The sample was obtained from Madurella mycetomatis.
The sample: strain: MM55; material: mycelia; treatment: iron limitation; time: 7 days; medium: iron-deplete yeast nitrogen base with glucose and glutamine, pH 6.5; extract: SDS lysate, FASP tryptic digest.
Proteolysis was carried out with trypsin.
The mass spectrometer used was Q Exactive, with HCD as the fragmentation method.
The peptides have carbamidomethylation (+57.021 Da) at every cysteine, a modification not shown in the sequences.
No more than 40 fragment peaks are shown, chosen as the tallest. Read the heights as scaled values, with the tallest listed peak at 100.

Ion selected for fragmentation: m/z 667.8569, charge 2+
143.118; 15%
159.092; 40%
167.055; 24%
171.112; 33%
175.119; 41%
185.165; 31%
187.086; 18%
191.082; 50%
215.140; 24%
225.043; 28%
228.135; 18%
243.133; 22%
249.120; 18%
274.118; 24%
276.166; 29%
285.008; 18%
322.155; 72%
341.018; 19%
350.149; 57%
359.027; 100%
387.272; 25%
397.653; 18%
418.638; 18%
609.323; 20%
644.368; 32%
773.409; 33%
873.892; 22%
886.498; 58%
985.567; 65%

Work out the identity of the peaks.
immonium W	159.092
y1	175.119
LE-CO internal	215.140
LE internal	243.133
a2	322.155
b2	350.149
y3	387.272
y6	644.368
y7	773.409
y8	886.498
y9	985.567

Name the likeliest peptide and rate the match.
YWVLEAADIVR
Reliability: 0.99

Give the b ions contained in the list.
b2.

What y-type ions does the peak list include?
y1, y3, y6, y7, y8 and y9.

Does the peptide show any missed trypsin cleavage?
Zero.